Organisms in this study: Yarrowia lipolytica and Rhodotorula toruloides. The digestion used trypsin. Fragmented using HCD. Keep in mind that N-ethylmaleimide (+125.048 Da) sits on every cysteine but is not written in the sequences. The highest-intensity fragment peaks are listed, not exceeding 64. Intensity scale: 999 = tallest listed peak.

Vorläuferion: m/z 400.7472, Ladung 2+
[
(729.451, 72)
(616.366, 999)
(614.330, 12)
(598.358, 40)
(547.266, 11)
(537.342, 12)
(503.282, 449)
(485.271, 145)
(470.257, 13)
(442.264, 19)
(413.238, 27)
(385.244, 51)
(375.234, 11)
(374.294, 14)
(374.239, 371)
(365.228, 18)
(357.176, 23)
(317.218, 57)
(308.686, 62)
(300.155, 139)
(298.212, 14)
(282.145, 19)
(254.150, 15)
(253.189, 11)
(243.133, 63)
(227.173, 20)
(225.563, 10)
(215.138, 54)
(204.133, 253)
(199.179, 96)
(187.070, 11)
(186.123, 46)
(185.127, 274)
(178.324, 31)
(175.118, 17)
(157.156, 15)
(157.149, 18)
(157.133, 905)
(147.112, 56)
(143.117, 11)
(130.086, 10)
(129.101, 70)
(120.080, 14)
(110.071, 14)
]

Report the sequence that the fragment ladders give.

In neutral form, the 2+ precursor at m/z 400.7472 has a mass of 799.480 Da.

y series, read from the C-terminus, starting from water plus a proton (19.018):
y1 147.112: +128.094 = K
y2 204.133: +57.021 = G
y3 317.218: +113.085 = L/I
y4 374.239: +57.021 = G
y5 503.282: +129.043 = E
y6 616.366: +113.084 = L/I
y7 729.451: +113.085 = L/I
End of the y ladder to MH+: 71.04 = A

b series, reading in from the N-terminus, initial value a proton (1.007):
b2 185.127: +184.120 = maybe A + L/I; order not shown
b3 298.212: +113.085 = L/I

The matched peptide is ALIEGLGK, calculated mass 799.480 Da. Caveat: nothing in these steps tells L from I.

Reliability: near certain
Annotation: {"147.112": "y1", "204.133": "y2", "317.218": "y3", "374.239": "y4", "503.282": "y5", "616.366": "y6", "308.686": "y6(2+)", "729.451": "y7", "365.228": "y7(2+)", "185.127": "b2", "298.212": "b3", "129.101": "y1-18", "130.086": "y1-17", "186.123": "y2-18", "485.271": "y5-18", "598.358": "y6-18", "157.133": "a2", "187.070": "internal-EG", "199.179": "internal-LI-28", "215.138": "internal-IE-28", "227.173": "internal-LI", "243.133": "internal-IE", "282.145": "internal-IEG-18", "300.155": "internal-IEG", "357.176": "internal-EGLG", "413.238": "internal-LIEG"}